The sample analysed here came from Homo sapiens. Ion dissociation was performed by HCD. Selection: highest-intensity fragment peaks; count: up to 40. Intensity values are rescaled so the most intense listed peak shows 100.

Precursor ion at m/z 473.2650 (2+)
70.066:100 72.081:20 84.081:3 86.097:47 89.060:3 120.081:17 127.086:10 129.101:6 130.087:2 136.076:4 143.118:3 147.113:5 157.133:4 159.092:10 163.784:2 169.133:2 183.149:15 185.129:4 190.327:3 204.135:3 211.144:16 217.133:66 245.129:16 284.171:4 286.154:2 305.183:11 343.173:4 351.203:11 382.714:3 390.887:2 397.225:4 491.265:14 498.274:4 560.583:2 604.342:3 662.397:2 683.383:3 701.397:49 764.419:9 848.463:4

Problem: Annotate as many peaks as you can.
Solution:
147.113 y1
204.135 y2
305.183 y3
491.265 y4
604.342 y5
701.397 y6
351.203 y6²⁺
848.463 y7
245.129 b2
129.101 y1-H2O
130.087 y1-NH3
683.383 y6-H2O
217.133 a2
183.149 PL-CO internal
211.144 PL internal
397.225 PLW internal
498.274 PLWT internal
70.066 P immonium
84.081 K-NH3 immonium
86.097 L/I immonium
120.081 F immonium
159.092 W immonium

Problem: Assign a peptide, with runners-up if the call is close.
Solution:
#1 PFPLWTGK (99%)